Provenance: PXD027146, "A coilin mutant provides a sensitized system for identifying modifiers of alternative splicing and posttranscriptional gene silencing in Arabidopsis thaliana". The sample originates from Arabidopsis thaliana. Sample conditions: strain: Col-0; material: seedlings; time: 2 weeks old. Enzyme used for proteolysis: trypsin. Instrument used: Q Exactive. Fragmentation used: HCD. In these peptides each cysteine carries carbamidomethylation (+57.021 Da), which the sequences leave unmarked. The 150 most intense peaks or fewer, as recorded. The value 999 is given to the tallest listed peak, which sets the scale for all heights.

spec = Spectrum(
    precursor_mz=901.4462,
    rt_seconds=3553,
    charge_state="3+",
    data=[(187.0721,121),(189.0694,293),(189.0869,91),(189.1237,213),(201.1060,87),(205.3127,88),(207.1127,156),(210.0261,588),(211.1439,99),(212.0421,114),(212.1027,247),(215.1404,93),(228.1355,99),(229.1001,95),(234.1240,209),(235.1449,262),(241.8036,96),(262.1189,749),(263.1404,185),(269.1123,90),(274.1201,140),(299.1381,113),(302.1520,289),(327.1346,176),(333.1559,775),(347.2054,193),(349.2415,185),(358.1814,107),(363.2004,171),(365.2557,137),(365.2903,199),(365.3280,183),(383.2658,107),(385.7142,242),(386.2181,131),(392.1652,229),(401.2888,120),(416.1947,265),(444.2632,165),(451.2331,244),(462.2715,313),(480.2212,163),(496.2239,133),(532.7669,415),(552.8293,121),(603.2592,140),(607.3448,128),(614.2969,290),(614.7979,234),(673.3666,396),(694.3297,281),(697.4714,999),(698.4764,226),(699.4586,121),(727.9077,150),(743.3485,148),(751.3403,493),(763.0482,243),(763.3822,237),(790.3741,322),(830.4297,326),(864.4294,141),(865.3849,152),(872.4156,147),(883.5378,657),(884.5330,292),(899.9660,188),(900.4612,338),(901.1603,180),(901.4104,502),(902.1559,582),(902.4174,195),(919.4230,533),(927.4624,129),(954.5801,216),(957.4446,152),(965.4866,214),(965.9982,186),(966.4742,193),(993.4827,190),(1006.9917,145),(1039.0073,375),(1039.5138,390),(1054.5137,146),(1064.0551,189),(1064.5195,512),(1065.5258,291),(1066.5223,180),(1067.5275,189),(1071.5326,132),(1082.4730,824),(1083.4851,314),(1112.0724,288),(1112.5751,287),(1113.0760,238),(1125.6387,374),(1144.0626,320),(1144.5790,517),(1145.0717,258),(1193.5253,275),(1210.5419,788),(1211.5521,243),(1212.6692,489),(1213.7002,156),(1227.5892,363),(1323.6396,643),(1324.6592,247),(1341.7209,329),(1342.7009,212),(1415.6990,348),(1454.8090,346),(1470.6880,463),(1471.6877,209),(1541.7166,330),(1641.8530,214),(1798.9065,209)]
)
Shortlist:
1) MGINPIM[Oxidation]MSAGELESGNAGEPAKLIR	85%
2) MGINPIMM[Oxidation]SAGELESGNAGEPAKLIR	10%
These differ only in where the modification sits.
Molecular formula: C113H192N32O38S3; Mass error: -2.6 ppm; Explained intensity: 26%; Bonds covered: 14 of 25; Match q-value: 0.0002; Measured neutral mass: 2701.317 Da
Ion assignments (best match): y3 (401.2888) | y6 (697.4714) | y6^2+ (349.2415) | y8 (883.5378) | y9 (954.5801) | y11 (1125.6387) | y12 (1212.6692) | y13 (1341.7209) | y14 (1454.8090) | y14^2+ (727.9077) | y18 (1798.9065) | y19^2+ (965.4866) | y20^2+ (1039.0073) | y22^2+ (1144.0626) | b2 (189.0694) | b3 (302.1520) | b4 (416.1947) | y13-NH3 (1324.6592) | y22-CH4SO^2+ (1112.0724) | b5-NH3 (496.2239) | int(PIM[Oxidation]) (358.1814) | int(IM[Oxidation]M) (392.1652) | y6 isotope (698.4764) | y20^2+ isotope (1039.5138) | y22-CH4SO^2+ isotope (1112.5751) | y22-CH4SO^2+ 2nd isotope (1113.0760)
Another precursor seems to contribute: NFAFIQYEAQEDATR, charge 2, m/z 901.92; its peaks: b2 (262.1189) | b3 (333.1559) | y3 (347.2054) | b4 (480.2212) | y7 (790.3741) | y9 (1082.4730) | y10 (1210.5419) | y12 (1470.6880) | y13 (1541.7166)